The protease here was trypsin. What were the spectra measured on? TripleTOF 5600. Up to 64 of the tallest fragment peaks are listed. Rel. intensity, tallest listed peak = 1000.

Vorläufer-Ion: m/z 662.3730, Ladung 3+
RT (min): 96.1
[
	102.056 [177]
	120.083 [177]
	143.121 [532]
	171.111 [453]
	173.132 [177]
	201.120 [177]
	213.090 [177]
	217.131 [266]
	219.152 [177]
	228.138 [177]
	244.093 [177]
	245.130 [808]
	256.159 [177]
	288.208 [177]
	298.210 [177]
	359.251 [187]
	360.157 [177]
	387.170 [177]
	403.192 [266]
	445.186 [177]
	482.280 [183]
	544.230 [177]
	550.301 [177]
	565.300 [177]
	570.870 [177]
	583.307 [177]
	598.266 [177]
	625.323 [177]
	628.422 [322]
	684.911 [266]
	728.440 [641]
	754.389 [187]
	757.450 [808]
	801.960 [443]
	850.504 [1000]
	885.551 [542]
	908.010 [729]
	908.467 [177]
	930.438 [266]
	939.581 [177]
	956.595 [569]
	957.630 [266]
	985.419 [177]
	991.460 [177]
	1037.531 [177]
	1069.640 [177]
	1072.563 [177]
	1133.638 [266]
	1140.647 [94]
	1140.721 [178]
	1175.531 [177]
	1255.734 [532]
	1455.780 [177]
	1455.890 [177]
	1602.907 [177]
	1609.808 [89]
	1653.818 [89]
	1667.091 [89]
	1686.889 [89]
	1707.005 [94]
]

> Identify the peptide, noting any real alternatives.
1. GIDPFSLDALAKEGIVALR (confidence 0.99)

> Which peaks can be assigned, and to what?
102.056 imm E, 120.083 imm F, 143.121 a2, 171.111 b2, 245.130 int PF, 288.208 y2, 360.157 int DPF, 628.422 y6, 684.911 y13^2, 728.440 y14^2, 757.450 y7, 801.960 y15^2, 850.504 y16^2, 885.551 y8, 908.010 y17^2, 956.595 y9, 1140.721 y11, 1255.734 y12, 1602.907 y15

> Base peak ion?
What appears at m/z 850.504 is y16^2, namely the last 16 residues (PFSLDALAKEGIVALR), charge 2+.

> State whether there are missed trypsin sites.
missed=1; after K12.

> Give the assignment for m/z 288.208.
m/z 288.208 is labelled y2, which refers to the last 2 residues (LR), charge 1+.